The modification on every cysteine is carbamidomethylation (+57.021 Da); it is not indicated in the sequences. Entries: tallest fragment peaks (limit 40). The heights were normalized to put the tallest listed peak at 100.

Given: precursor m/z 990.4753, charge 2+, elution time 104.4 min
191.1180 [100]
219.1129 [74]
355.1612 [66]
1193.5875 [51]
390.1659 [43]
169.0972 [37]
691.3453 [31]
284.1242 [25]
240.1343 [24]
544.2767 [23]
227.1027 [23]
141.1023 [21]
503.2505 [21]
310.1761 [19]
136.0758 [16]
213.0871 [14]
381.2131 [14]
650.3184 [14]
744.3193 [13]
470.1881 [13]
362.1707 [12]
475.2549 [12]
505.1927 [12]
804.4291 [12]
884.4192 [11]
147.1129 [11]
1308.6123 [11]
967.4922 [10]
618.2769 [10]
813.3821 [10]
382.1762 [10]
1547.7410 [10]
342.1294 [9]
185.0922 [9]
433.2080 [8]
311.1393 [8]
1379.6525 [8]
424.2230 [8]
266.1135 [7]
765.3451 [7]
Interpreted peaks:
m/z 147.1129: y1
m/z 310.1761: y2
m/z 381.2131: y3
m/z 544.2767: y4
m/z 691.3453: y5
m/z 804.4291: y6
m/z 967.4922: y7
m/z 1193.5875: y9
m/z 1308.6123: y10
m/z 1379.6525: y11
m/z 1547.7410: y13
m/z 219.1129: b2
m/z 433.2080: b4
m/z 884.4192: b9
m/z 191.1180: a2
m/z 141.1023: int. PA-CO
m/z 169.0972: int. PA
m/z 185.0922: int. DP-CO
m/z 213.0871: int. DP
m/z 227.1027: int. PE
m/z 240.1343: int. PAA
m/z 284.1242: int. DPA
m/z 311.1393: int. FY
m/z 342.1294: int. DPE
m/z 355.1612: int. DPAA
m/z 362.1707: int. FVD
m/z 382.1762: int. FYA
m/z 390.1659: int. PEY
m/z 424.2230: int. YIF
m/z 503.2505: int. PEYI
m/z 505.1927: int. DPEY
m/z 650.3184: int. PEYIF
m/z 813.3821: int. PEYIFY
m/z 136.0758: immonium Y
Assignment: AFVDPAADPEYIFYAYK
Estimated probability: 99%
PTMs: none; Molecular formula: C97H130N18O27; Calculated monoisotopic mass: 1978.9353 Da; Precursor error: +0.4 ppm; Backbone bonds with an ion: 13 of 16; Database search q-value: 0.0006; Protein: Probable quinol oxidase subunit 2 (qoxA, Q99V36); Measured neutral mass: 1978.936 Da; Order taken from the database: A1-F2, V3-D4, P5-A6

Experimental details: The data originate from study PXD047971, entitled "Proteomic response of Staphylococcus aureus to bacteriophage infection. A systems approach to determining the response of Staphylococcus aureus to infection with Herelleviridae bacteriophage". The sample material stems from Staphylococcus aureus. Sample conditions: strain: SA191REV (sequence type 239); material: cells; medium: LB. Proteins were proteolysed with trypsin. The instrument used was Q Exactive HF.